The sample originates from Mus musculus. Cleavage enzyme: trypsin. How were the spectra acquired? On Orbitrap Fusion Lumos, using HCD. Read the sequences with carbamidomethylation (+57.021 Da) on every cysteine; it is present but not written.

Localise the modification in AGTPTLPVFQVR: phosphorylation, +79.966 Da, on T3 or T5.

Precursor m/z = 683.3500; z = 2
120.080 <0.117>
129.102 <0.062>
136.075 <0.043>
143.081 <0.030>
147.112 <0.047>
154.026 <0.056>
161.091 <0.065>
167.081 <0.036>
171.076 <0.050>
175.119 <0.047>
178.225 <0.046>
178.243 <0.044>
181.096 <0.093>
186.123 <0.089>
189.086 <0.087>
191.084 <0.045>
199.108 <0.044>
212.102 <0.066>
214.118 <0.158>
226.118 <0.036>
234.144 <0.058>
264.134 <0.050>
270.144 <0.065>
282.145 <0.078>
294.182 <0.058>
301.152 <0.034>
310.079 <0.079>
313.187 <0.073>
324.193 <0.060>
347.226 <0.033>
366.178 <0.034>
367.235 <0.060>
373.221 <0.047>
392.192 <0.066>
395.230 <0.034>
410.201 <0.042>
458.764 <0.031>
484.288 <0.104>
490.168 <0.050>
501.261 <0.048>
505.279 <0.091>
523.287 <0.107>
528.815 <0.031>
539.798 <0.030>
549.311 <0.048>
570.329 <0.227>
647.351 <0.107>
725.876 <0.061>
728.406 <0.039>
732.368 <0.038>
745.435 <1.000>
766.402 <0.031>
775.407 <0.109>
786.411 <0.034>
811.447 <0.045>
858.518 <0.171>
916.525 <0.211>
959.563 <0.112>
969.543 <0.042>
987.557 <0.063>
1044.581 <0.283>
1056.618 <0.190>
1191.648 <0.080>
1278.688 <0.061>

The modification is located at T3, i.e. AGT(ph)PTLPVFQVR. T3, not T5, is consistent with b3 at 310.079, y8 at 959.563 and y9 at 1056.618.

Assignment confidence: 0.99
Fragment matches:
y6: 745.44
y10-98(2+): 570.33
y9: 1056.62
y7: 858.52
immonium F: 120.08
y8: 959.56
b6-98: 523.29
internal-PT-18: 181.10
b3: 310.08
b3-98: 212.10
b5-18: 490.17
y4: 549.31
y1: 175.12
y6(2+): 373.22
internal-PT: 199.11
b5-98: 410.20
y6-17: 728.41
y9(2+): 528.82